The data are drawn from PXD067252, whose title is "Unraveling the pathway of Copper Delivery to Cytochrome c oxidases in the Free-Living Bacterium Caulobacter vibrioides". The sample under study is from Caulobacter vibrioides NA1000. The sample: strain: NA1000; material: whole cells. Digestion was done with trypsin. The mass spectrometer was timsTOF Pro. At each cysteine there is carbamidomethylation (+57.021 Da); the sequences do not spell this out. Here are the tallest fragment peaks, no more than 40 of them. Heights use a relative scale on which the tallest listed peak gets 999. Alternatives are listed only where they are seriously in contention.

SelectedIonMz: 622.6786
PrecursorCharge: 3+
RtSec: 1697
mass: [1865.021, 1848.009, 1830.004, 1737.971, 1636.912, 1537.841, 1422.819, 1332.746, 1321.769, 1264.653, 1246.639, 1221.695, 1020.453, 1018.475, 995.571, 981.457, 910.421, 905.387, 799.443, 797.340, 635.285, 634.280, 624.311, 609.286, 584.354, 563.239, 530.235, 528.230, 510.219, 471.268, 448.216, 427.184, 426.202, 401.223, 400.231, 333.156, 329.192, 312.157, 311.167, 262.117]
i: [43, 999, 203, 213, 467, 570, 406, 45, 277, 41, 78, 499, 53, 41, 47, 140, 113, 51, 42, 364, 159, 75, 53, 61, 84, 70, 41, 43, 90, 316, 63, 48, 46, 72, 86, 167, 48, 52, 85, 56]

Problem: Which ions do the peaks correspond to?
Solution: {"329.192": "y3 +PGR", "400.231": "y4 +A", "471.268": "y5 +A", "584.354": "y6 +I", "799.443": "y9 +SGA", "995.571": "y11 +PV", "1321.769": "y14 +VAR", "1422.819": "y15 +T", "1636.912": "y17 +VD", "1737.971": "y18 +T", "1537.841": "b16", "311.167": "b3-H2O", "312.157": "b3-NH3", "426.202": "b4-H2O", "427.184": "b4-NH3", "528.230": "b5-NH3", "1264.653": "b13-H2O"}

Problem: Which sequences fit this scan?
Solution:
#1 QTVDTVARPVSGAIAAPGR (99%)
Probably co-isolated: FNALYADTDGR (2+, m/z 621.79): b2 262.117, b3 333.156, y4 448.216, y5 563.239, y6 634.280, y7 797.340, y8 910.421